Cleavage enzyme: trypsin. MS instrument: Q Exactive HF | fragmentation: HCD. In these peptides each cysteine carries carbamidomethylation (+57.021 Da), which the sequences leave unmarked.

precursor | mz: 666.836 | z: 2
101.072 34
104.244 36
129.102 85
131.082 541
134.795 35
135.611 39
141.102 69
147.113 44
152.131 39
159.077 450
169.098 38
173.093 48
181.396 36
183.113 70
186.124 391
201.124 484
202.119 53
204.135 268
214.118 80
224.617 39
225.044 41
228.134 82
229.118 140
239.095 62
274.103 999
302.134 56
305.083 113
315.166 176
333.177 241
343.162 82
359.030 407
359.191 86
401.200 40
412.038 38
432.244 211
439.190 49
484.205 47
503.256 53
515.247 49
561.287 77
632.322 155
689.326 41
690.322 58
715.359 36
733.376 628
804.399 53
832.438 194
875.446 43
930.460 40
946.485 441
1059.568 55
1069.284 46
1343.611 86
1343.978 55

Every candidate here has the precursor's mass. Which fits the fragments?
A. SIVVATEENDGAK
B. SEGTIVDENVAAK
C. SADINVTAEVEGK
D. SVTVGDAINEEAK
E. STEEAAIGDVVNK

C fits best.

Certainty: 99%
Fragment annotation:
m/z 129.102: y1-H2O
m/z 131.082: a2
m/z 147.113: y1
m/z 159.077: b2
m/z 173.093: internal TA
m/z 183.113: internal VT-H2O
m/z 186.124: y2-H2O
m/z 201.124: internal VT
m/z 204.135: y2
m/z 214.118: internal NV
m/z 228.134: internal IN
m/z 229.118: internal DI
m/z 274.103: b3
m/z 302.134: internal TAE
m/z 315.166: y3-H2O
m/z 333.177: y3
m/z 343.162: internal DIN
m/z 401.200: internal VTAE
m/z 432.244: y4
m/z 484.205: b5-NH3
m/z 561.287: y5
m/z 632.322: y6
m/z 715.359: y7-H2O
m/z 733.376: y7
m/z 832.438: y8
m/z 946.485: y9
m/z 1059.568: y10